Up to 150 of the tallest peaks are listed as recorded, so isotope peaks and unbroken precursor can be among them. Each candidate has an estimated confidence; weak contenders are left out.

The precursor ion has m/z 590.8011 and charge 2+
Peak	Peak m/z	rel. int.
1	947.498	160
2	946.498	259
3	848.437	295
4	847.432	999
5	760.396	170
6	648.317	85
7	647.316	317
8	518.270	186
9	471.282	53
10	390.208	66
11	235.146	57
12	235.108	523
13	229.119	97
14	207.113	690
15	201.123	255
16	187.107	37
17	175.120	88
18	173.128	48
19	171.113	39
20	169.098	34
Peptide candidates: {"AYVSLEQSQR": "high, 99%"}
Modified residues: none; Monoisotopic mass: 1179.5884 Da; Error: -0.6 ppm; Backbone bonds with an ion: 7 of 9; Neutral mass: 1179.588 Da; Residues the ladder does not order: A1-Y2, S8-Q9
Marked peaks:
y7 847.432
a2 207.113
b2 235.108
y5 647.316
y7 iso1 848.437
y8 946.498
internal SL 201.123
y4 518.270
y6 760.396
y8 iso1 947.498
y1 175.120
y5 iso1 648.317
y3 390.208
internal SL-CO 173.128
internal VS 187.107
internal VS-H2O 169.098

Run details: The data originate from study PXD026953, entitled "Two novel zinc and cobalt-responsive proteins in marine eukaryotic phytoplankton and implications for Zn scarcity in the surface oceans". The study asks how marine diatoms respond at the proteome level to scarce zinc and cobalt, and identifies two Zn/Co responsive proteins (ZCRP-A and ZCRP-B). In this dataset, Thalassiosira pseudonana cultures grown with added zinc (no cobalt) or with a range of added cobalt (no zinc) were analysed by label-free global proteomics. The protease here was trypsin. Instrument = Q Exactive.